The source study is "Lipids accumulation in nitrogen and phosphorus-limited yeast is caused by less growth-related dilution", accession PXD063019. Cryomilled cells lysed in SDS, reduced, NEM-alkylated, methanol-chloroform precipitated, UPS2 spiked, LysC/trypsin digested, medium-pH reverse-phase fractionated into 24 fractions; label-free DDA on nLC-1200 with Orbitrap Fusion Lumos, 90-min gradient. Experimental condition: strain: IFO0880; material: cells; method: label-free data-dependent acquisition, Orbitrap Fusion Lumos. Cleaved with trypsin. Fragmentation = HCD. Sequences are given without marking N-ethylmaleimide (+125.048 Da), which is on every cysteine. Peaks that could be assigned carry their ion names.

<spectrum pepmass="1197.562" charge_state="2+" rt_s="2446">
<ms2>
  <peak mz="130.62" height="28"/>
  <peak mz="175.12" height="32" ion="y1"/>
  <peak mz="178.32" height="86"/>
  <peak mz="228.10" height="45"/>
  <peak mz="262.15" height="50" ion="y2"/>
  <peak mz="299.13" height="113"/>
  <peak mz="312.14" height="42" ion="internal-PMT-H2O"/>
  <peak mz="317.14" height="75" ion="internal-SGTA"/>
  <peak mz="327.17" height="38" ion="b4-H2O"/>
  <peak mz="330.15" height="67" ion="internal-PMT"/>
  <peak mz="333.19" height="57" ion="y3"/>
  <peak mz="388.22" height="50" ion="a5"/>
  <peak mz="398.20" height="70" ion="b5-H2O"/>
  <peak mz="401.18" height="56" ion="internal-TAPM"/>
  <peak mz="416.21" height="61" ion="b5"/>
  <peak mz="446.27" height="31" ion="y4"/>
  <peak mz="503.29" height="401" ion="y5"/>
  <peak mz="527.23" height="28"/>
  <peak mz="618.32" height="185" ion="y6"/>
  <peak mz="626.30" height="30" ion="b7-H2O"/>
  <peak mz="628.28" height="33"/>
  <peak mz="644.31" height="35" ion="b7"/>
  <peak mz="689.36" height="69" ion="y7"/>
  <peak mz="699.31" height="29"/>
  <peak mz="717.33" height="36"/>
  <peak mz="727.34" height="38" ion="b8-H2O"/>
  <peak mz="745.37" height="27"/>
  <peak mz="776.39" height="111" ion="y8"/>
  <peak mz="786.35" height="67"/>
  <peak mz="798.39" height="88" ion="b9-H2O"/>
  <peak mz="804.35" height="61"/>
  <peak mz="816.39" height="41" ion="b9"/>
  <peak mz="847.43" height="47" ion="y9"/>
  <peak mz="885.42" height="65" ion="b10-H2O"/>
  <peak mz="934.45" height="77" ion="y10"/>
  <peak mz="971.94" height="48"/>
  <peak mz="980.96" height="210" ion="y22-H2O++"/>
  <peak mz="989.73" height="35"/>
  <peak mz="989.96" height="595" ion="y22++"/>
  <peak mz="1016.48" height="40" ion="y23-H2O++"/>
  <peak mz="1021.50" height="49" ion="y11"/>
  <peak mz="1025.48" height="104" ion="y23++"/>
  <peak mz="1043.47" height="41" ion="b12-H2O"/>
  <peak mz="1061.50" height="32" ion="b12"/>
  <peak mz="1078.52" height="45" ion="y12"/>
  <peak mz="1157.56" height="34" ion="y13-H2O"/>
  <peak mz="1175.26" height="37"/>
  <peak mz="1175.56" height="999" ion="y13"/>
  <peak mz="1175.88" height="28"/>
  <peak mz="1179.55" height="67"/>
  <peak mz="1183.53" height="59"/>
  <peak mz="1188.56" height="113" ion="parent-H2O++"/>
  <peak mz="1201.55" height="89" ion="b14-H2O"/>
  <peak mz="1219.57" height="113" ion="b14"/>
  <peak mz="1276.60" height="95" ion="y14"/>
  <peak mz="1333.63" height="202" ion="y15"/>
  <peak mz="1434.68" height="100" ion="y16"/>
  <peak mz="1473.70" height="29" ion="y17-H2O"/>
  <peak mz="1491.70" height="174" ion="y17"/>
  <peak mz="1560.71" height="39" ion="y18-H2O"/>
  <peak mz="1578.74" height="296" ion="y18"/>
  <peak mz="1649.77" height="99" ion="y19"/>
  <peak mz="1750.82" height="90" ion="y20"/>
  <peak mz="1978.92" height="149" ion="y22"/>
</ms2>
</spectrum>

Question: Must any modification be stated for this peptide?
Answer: Yes - deamidation on N22.

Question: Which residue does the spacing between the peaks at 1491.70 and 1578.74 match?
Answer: Peak-to-peak difference 87.04; matches serine (S), residue mass 87.03.

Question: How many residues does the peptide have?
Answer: Number of residues: 27.

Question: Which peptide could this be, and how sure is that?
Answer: VSGTAPMTASGTGTPGSSASAN[Deamidated]GLASR - near certain, 99%

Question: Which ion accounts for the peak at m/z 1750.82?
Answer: m/z 1750.82, ion y20, the last 20 residues (TASGTGTPGSSASANGLASR), charge 1+.

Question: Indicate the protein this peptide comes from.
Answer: BY PROTMAP: gi|647401368|emb|CDR47556.1| RHTO0S14e05204g1_1 [Rhodosporidium toruloides] (FGENESH: predicted gene_2.713, A0A0K3C9Y5, Rhodotorula toruloides), residues 670 to 696; number of other genes with the same peptide: 1.